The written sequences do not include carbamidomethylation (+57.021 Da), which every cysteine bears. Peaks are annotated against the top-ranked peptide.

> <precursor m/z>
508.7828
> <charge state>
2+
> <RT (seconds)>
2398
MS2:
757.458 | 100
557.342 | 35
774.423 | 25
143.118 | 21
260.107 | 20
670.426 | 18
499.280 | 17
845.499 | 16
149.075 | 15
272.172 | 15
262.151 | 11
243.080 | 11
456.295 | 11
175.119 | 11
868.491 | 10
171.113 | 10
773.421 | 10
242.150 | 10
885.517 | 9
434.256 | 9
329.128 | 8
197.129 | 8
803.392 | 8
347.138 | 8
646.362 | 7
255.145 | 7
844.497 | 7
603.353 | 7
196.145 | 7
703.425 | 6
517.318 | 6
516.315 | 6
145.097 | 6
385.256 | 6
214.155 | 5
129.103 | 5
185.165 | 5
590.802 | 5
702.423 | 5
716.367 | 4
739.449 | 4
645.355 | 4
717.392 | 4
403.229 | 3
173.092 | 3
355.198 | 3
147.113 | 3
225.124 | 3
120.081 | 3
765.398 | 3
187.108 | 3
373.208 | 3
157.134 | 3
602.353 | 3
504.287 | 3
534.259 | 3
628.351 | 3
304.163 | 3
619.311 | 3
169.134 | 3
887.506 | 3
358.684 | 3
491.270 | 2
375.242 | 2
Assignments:
- 145.097: internal TA-28
- 173.092: internal TA
- 175.119: y1
- 243.080: b2-17
- 255.145: y2-17
- 260.107: b2
- 272.172: y2
- 329.128: b3-18
- 347.138: b3
- 373.208: internal SITA
- 385.256: y3
- 434.256: y8-18^2
- 456.295: y4
- 557.342: y5
- 670.426: y6
- 739.449: y7-18
- 757.458: y7
- 868.491: y8-17
- 885.517: y8
Assignment: MQSITAIPR
Posterior probability: 99%
Mods: none
Molecular formula: C43H77N13O13S
Explained intensity: 51%
Backbone bonds with an ion: 8 of 8
Measured neutral mass: 1015.551 Da
Residues whose order the peaks leave open: none
Likely co-fragmented peptide: QLGAELVER, charge 2, m/z 507.78; its peaks: b2 242.150, y2 304.163, y3 403.229, y4 516.315, y5 645.355, y7 773.421

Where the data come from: Sample: Moorella thermoacetica ATCC 39073. Sample details: strain: ATCC 39073. Enzyme used for proteolysis: trypsin. Spectra were acquired by HCD fragmentation; the instrument was Orbitrap Fusion Lumos.